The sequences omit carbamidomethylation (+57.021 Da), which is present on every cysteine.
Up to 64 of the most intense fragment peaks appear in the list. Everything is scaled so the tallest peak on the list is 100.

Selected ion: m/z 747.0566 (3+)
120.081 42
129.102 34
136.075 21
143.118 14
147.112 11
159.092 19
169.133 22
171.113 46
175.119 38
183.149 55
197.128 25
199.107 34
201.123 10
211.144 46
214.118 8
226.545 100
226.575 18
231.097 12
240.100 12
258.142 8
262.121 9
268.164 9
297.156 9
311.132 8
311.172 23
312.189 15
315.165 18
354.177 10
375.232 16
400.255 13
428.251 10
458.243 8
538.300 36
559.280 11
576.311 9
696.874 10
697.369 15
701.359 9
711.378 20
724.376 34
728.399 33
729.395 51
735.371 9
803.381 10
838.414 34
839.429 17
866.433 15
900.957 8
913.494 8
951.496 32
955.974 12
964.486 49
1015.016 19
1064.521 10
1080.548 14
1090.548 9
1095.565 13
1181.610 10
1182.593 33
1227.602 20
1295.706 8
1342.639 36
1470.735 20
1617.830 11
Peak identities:
120.081 imm F
136.075 imm Y
159.092 imm W
169.133 int(PV-CO)
171.113 int(PT-CO)
175.119 y1
183.149 a2
197.128 int(PV)
199.107 int(PT)
201.123 int(TV)
211.144 b2
214.118 int(VN)
311.172 int(PVN)
312.189 b3
354.177 y5-NH3^2+
375.232 y3
538.300 y4
701.359 int(PVNFKD)
724.376 y5
838.414 y6
866.433 y13^2+
951.496 y7
955.974 y15-NH3^2+
964.486 y15^2+
1015.016 y16^2+
1080.548 y8
1227.602 y9
1342.639 y10
1470.735 y11
1617.830 y12
Candidates:
1. LPTPVNFKDFELNWYTVR - 99%
Modified residues: none | Formula: C107H155N25O28 | Calculated mass: 2238.1473 Da | Bonds covered: 14 of 17 | Source protein: Beta-glucosidase/6-phospho-beta-glucosidase/beta-galactosidase (Ferpe_1843, H9UEF1) | Position in protein: 301-318 | Taxon: Fervidobacterium pennivorans | Observed mass: 2238.148 Da | Residues the ladder does not order: L1-P2, P4-V5, T16-V17

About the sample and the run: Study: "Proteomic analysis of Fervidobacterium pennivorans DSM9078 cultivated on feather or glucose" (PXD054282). The sample derives from Fervidobacterium pennivorans DSM 9078. Sample details: strain: DSM 9078; genome: CP003260. The protein sample was treated with trypsin for digestion. Measured on Orbitrap Exploris 480.